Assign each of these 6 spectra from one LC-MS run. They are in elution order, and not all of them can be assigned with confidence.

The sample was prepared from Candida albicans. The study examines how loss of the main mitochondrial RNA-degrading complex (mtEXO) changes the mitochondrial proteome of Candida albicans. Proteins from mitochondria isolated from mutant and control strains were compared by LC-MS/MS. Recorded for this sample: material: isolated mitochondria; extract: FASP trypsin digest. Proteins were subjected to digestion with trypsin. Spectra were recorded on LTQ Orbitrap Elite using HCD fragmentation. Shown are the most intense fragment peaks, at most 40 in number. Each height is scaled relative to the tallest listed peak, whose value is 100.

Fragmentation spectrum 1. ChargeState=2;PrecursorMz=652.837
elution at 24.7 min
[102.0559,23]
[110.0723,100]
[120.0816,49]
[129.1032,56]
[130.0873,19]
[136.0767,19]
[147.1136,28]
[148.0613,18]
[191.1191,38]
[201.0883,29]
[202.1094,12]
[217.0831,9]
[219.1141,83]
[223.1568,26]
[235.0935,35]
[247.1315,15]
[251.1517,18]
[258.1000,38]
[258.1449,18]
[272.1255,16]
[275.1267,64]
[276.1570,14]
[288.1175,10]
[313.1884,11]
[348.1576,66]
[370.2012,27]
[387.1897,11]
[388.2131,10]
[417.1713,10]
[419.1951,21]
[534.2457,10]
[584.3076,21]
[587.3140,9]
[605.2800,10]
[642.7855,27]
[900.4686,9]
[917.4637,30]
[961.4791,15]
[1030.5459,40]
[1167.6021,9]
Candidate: HHIAQLAEEEK (99%)
Peaks accounted for:
[102.0559,23] = imm(E)
[110.0723,100] = imm(H)
[120.0816,49] = unassigned
[129.1032,56] = y1-H2O
[130.0873,19] = y1-NH3
[136.0767,19] = unassigned
[147.1136,28] = y1
[148.0613,18] = unassigned
[191.1191,38] = unassigned
[201.0883,29] = int(AE)
[202.1094,12] = unassigned
[217.0831,9] = unassigned
[219.1141,83] = unassigned
[223.1568,26] = int(HI-CO)
[235.0935,35] = unassigned
[247.1315,15] = a2
[251.1517,18] = int(HI)
[258.1000,38] = unassigned
[258.1449,18] = y2-H2O
[272.1255,16] = unassigned
[275.1267,64] = b2
[276.1570,14] = y2
[288.1175,10] = unassigned
[313.1884,11] = int(IAQ)
[348.1576,66] = unassigned
[370.2012,27] = b3-H2O
[387.1897,11] = y3-H2O
[388.2131,10] = b3
[417.1713,10] = unassigned
[419.1951,21] = unassigned
[534.2457,10] = y4
[584.3076,21] = y10++
[587.3140,9] = b5
[605.2800,10] = y5
[642.7855,27] = unassigned
[900.4686,9] = b8
[917.4637,30] = y8
[961.4791,15] = unassigned
[1030.5459,40] = y9
[1167.6021,9] = y10

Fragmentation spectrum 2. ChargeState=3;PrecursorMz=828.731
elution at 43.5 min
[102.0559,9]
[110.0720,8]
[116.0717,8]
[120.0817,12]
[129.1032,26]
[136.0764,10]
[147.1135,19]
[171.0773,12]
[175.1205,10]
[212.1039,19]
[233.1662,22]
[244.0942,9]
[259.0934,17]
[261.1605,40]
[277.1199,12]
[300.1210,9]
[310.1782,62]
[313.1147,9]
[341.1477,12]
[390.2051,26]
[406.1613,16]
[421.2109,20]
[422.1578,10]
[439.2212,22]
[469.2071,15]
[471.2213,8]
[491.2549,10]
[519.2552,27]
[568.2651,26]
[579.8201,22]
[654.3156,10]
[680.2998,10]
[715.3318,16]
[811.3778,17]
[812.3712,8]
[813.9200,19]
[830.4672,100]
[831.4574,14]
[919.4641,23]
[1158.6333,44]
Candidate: STENSQPNPNEQPPLEHTLSHK (60%) or something else (40%)
Peaks accounted for:
[102.0559,9] = imm(E)
[110.0720,8] = imm(H)
[116.0717,8] = unassigned
[120.0817,12] = unassigned
[129.1032,26] = y1-H2O
[136.0764,10] = unassigned
[147.1135,19] = y1
[171.0773,12] = b2-H2O
[175.1205,10] = unassigned
[212.1039,19] = unassigned
[233.1662,22] = unassigned
[244.0942,9] = unassigned
[259.0934,17] = unassigned
[261.1605,40] = unassigned
[277.1199,12] = unassigned
[300.1210,9] = b3-H2O
[310.1782,62] = unassigned
[313.1147,9] = unassigned
[341.1477,12] = unassigned
[390.2051,26] = unassigned
[406.1613,16] = unassigned
[421.2109,20] = unassigned
[422.1578,10] = unassigned
[439.2212,22] = unassigned
[469.2071,15] = unassigned
[471.2213,8] = unassigned
[491.2549,10] = unassigned
[519.2552,27] = unassigned
[568.2651,26] = unassigned
[579.8201,22] = y10++
[654.3156,10] = unassigned
[680.2998,10] = unassigned
[715.3318,16] = unassigned
[811.3778,17] = unassigned
[812.3712,8] = unassigned
[813.9200,19] = y14++
[830.4672,100] = unassigned
[831.4574,14] = unassigned
[919.4641,23] = y16++
[1158.6333,44] = y10

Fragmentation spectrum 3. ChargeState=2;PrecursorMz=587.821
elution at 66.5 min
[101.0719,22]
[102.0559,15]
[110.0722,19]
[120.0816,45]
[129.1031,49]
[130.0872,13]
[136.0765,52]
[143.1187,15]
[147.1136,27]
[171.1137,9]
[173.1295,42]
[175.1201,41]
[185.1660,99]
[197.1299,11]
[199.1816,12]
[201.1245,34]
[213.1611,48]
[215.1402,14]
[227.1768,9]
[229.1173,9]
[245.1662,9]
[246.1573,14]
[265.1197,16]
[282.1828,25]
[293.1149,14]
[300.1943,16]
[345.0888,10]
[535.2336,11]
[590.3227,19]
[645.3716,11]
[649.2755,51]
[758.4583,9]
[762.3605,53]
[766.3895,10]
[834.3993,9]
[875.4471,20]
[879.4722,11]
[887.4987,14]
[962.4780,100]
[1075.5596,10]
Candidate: VLSLINC(cam)EAR (99%)
Peaks accounted for:
[101.0719,22] = unassigned
[102.0559,15] = imm(E)
[110.0722,19] = unassigned
[120.0816,45] = unassigned
[129.1031,49] = unassigned
[130.0872,13] = unassigned
[136.0765,52] = unassigned
[143.1187,15] = unassigned
[147.1136,27] = unassigned
[171.1137,9] = unassigned
[173.1295,42] = int(LS-CO)
[175.1201,41] = y1
[185.1660,99] = a2
[197.1299,11] = unassigned
[199.1816,12] = int(LI-CO)
[201.1245,34] = int(LS)
[213.1611,48] = b2
[215.1402,14] = unassigned
[227.1768,9] = int(LI)
[229.1173,9] = unassigned
[245.1662,9] = unassigned
[246.1573,14] = y2
[265.1197,16] = unassigned
[282.1828,25] = b3-H2O
[293.1149,14] = unassigned
[300.1943,16] = b3
[345.0888,10] = unassigned
[535.2336,11] = y4
[590.3227,19] = unassigned
[645.3716,11] = unassigned
[649.2755,51] = y5
[758.4583,9] = unassigned
[762.3605,53] = y6
[766.3895,10] = unassigned
[834.3993,9] = unassigned
[875.4471,20] = y7
[879.4722,11] = unassigned
[887.4987,14] = unassigned
[962.4780,100] = y8
[1075.5596,10] = y9

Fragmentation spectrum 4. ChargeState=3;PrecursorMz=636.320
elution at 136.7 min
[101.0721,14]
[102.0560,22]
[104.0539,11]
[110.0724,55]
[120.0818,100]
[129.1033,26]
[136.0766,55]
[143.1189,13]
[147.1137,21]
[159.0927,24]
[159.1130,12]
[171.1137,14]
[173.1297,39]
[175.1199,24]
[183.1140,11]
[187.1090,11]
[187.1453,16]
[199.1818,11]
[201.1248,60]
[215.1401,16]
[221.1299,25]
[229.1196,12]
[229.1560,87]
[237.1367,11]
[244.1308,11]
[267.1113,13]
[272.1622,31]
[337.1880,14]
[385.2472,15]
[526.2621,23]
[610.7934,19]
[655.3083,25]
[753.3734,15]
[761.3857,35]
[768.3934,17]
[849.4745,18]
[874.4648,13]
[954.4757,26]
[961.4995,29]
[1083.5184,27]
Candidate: EGTLSVVHEWLESYTR isolated at M+1 (99%)
Peaks accounted for:
[101.0721,14] = unassigned
[102.0560,22] = a1
[104.0539,11] = unassigned
[110.0724,55] = imm(H)
[120.0818,100] = unassigned
[129.1033,26] = unassigned
[136.0766,55] = imm(Y)
[143.1189,13] = unassigned
[147.1137,21] = unassigned
[159.0927,24] = imm(W)
[159.1130,12] = unassigned
[171.1137,14] = unassigned
[173.1297,39] = unassigned
[175.1199,24] = y1
[183.1140,11] = unassigned
[187.1090,11] = unassigned
[187.1453,16] = unassigned
[199.1818,11] = unassigned
[201.1248,60] = unassigned
[215.1401,16] = unassigned
[221.1299,25] = unassigned
[229.1196,12] = unassigned
[229.1560,87] = unassigned
[237.1367,11] = unassigned
[244.1308,11] = unassigned
[267.1113,13] = unassigned
[272.1622,31] = int(GTL)
[337.1880,14] = unassigned
[385.2472,15] = unassigned
[526.2621,23] = y4
[610.7934,19] = y9++
[655.3083,25] = y5
[753.3734,15] = y12++
[761.3857,35] = unassigned
[768.3934,17] = y6
[849.4745,18] = unassigned
[874.4648,13] = unassigned
[954.4757,26] = y7
[961.4995,29] = unassigned
[1083.5184,27] = y8

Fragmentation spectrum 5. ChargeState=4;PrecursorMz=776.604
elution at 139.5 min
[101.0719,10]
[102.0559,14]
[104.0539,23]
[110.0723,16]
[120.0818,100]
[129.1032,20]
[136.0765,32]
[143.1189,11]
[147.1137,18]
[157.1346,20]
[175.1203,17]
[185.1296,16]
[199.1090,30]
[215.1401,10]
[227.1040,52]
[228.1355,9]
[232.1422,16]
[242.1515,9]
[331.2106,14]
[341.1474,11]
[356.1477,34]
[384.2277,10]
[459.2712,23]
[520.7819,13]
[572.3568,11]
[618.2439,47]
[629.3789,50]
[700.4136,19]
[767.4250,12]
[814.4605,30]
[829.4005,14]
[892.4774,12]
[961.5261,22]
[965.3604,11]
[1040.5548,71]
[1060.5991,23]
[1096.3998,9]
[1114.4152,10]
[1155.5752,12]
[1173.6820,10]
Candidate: SDNSGGSYGGTMIFAPEEFDPENAGLQVGR isolated at M+1 (90%)
Peaks accounted for:
[101.0719,10] = imm(Q)
[102.0559,14] = imm(E)
[104.0539,23] = imm(M)
[110.0723,16] = unassigned
[120.0818,100] = imm(F)
[129.1032,20] = unassigned
[136.0765,32] = imm(Y)
[143.1189,11] = unassigned
[147.1137,18] = unassigned
[157.1346,20] = unassigned
[175.1203,17] = y1
[185.1296,16] = unassigned
[199.1090,30] = int(PE-CO)
[215.1401,10] = unassigned
[227.1040,52] = int(PE)
[228.1355,9] = int(QV)
[232.1422,16] = y2
[242.1515,9] = int(LQ)
[331.2106,14] = y3
[341.1474,11] = int(PEN)
[356.1477,34] = int(PEE)
[384.2277,10] = unassigned
[459.2712,23] = y4
[520.7819,13] = y10++
[572.3568,11] = y5
[618.2439,47] = int(PEEFD)
[629.3789,50] = y6
[700.4136,19] = y7
[767.4250,12] = unassigned
[814.4605,30] = y8
[829.4005,14] = y15++
[892.4774,12] = unassigned
[961.5261,22] = unassigned
[965.3604,11] = b11-H2O
[1040.5548,71] = y10
[1060.5991,23] = unassigned
[1096.3998,9] = b12-H2O
[1114.4152,10] = b12
[1155.5752,12] = y11
[1173.6820,10] = unassigned

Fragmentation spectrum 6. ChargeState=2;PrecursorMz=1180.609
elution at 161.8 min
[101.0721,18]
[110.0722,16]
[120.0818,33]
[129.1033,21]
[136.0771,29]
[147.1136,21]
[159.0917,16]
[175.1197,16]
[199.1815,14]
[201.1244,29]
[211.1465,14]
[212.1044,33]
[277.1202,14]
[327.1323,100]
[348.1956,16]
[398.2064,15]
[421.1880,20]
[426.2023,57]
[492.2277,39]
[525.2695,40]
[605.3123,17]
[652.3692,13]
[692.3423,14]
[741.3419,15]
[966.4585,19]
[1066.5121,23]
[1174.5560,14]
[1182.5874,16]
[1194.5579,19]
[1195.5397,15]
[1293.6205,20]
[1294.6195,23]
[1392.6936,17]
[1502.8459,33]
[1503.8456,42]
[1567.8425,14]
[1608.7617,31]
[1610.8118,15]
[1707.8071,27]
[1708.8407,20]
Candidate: LLPNDVVSEVVQTC(cam)LSLAC(cam)NK isolated at M+1 (98%)
Peaks accounted for:
[101.0721,18] = imm(Q)
[110.0722,16] = unassigned
[120.0818,33] = unassigned
[129.1033,21] = y1-H2O
[136.0771,29] = unassigned
[147.1136,21] = y1
[159.0917,16] = unassigned
[175.1197,16] = unassigned
[199.1815,14] = a2
[201.1244,29] = unassigned
[211.1465,14] = unassigned
[212.1044,33] = unassigned
[277.1202,14] = unassigned
[327.1323,100] = int(PND)
[348.1956,16] = unassigned
[398.2064,15] = unassigned
[421.1880,20] = y3
[426.2023,57] = int(PNDV)
[492.2277,39] = y4
[525.2695,40] = int(PNDVV)
[605.3123,17] = y5
[652.3692,13] = b6
[692.3423,14] = y6
[741.3419,15] = unassigned
[966.4585,19] = unassigned
[1066.5121,23] = y9
[1174.5560,14] = unassigned
[1182.5874,16] = unassigned
[1194.5579,19] = y10
[1195.5397,15] = unassigned
[1293.6205,20] = y11
[1294.6195,23] = y11 M+1
[1392.6936,17] = y12
[1502.8459,33] = unassigned
[1503.8456,42] = unassigned
[1567.8425,14] = unassigned
[1608.7617,31] = y14
[1610.8118,15] = unassigned
[1707.8071,27] = y15
[1708.8407,20] = unassigned